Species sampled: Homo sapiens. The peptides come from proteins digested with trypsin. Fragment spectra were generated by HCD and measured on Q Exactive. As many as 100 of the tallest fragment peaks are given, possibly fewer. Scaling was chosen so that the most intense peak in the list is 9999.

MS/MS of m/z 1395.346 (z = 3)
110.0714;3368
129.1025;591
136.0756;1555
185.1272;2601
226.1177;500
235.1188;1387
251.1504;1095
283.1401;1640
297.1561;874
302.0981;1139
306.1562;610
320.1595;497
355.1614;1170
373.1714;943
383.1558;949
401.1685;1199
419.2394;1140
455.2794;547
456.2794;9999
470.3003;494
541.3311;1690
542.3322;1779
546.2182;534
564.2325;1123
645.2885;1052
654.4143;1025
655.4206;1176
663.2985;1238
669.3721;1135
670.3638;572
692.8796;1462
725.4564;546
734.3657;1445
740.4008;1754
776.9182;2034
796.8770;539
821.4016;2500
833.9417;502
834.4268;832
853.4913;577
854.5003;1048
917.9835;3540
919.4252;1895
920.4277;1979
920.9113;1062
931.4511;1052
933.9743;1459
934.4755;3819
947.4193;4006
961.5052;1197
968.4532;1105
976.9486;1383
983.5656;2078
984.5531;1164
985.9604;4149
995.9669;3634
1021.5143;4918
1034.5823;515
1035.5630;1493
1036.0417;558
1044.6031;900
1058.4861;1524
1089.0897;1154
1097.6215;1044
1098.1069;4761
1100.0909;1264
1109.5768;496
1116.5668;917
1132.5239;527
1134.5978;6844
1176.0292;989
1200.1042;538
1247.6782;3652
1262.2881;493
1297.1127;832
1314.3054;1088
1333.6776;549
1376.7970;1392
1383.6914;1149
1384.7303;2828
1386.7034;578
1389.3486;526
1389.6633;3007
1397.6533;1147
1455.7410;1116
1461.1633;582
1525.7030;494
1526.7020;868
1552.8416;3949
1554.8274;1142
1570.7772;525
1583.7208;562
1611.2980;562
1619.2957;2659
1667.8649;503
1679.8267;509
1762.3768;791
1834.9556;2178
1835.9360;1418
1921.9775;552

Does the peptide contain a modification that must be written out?
Yes, the following: carbamidomethylation on C16 and a heavy SILAC label on R37.

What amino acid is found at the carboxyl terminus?
It is arginine (R).

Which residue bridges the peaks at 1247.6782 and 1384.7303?
The spacing comes out at 137.0521. That corresponds to histidine (H), residue mass 137.0589.

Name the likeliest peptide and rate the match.
1) EDGVYVFHPHSQPVSC(+57.02)LYFSPANPAHILSLSYDGTLR(+10.01) [99%]

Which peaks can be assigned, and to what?
110.07 is H immonium | 136.08 is Y immonium | 185.13 is y1 | 226.12 is int(QP) | 235.12 is int(HP) | 251.15 is int(HI) | 283.14 is int(PAN) | 302.10 is b3 | 306.16 is int(PAH) | 320.16 is int(GVY) | 373.17 is a4 | 383.16 is b4-18 | 401.17 is b4 | 419.24 is int(PAHI) | 456.28 is y4 | 546.22 is b5-18 | 564.23 is b5 | 645.29 is b6-18 | 663.30 is b6 | 692.88 is y12(2+) | 734.37 is y6 | 776.92 is y14(2+) | 796.88 is b14(2+) | 821.40 is y7 | 833.94 is y15(2+) | 917.98 is y17(2+) | 919.43 is a8 | 920.43 is b16(2+) | 934.48 is y8 | 947.42 is b8 | 961.51 is y18(2+) | 968.45 is b17-17(2+) | 976.95 is b17(2+) | 1021.51 is y9 | 1058.49 is b18(2+) | 1116.57 is y20(2+) | 1134.60 is y10 | 1247.68 is y11 | 1384.73 is y12 | 1389.35 is precursor-18(3+) | 1389.66 is precursor-17(3+) | 1525.70 is b27(2+) | 1552.84 is y14 | 1570.78 is y28(2+) | 1619.30 is y29(2+) | 1834.96 is y17 | 1921.98 is y18

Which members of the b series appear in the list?
b3, b4, b5, b6, b8, b14, b16, b17, b18 and b27.